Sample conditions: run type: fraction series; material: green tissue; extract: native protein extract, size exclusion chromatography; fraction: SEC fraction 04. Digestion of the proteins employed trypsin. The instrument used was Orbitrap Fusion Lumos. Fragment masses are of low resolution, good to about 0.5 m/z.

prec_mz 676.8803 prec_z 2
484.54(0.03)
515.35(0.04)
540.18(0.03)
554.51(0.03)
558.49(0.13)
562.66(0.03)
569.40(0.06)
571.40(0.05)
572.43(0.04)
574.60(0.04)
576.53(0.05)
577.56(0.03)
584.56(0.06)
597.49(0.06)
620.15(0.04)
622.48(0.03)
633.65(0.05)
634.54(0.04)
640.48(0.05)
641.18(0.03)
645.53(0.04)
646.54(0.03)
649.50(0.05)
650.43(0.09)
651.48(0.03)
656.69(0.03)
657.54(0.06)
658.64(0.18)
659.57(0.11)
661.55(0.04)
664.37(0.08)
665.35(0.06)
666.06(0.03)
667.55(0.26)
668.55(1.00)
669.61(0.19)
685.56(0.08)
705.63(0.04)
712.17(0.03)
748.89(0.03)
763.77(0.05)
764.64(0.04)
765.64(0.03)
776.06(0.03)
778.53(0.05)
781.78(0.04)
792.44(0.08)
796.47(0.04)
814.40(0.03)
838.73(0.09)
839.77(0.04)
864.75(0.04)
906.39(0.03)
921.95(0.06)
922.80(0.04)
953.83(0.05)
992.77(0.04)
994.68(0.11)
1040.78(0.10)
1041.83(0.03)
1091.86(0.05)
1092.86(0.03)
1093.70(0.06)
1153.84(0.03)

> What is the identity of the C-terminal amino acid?
The residue is arginine (R).

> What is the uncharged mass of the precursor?
A neutral mass of 1351.746 Da follows from (m/z − 1.00728) × 2.

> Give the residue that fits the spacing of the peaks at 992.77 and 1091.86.
A residue mass of 99.07, that of valine (V), matches the observed gap of 99.09.

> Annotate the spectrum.
m/z 668.55: y6
m/z 667.55: b7-H2O
m/z 669.61: y6 iso1
m/z 1040.78: y10
m/z 838.73: y8
m/z 685.56: b7
m/z 657.54: a7
m/z 1091.86: b11
m/z 992.77: b10
m/z 839.77: y8 iso1
m/z 781.78: y7
m/z 515.35: b5
m/z 1041.83: y10 iso1
m/z 1153.84: y11
m/z 1092.86: b11 iso1

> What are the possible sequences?
AQLSDGIPPLVSR (prob. 0.99)